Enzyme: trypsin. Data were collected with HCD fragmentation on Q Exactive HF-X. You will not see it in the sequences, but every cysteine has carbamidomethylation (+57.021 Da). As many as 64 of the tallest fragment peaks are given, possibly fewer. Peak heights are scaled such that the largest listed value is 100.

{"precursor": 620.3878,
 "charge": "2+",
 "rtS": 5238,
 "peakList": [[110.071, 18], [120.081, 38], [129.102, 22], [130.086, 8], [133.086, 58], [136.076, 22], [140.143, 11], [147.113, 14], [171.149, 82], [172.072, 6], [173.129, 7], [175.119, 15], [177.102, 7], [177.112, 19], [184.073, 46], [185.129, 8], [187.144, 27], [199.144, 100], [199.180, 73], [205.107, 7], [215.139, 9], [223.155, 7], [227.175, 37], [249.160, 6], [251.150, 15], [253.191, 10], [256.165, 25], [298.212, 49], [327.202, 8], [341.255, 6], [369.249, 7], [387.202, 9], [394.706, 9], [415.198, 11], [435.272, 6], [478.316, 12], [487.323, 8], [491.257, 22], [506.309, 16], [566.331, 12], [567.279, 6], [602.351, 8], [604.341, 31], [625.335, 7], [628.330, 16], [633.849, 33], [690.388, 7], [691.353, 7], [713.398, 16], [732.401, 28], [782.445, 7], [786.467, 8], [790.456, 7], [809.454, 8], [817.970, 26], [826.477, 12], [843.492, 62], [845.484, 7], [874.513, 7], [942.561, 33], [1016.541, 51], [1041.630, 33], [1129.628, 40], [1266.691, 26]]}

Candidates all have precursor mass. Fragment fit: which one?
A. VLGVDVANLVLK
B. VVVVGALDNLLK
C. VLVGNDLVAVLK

VVVVGALDNLLK, candidate B. In terms of matched b and y ions, the counts are 2 for A, 9 for B and 2 for C.

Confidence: almost certain
Peak annotations: 129.10 (y1-H2O), 130.09 (y1-NH3), 147.11 (y1), 171.15 (a2), 199.14 (b2), 256.17 (internal VVG), 298.21 (b3), 327.20 (internal VVGA), 487.32 (y4), 602.35 (y5), 786.47 (y7), 843.49 (y8), 942.56 (y9), 1041.63 (y10)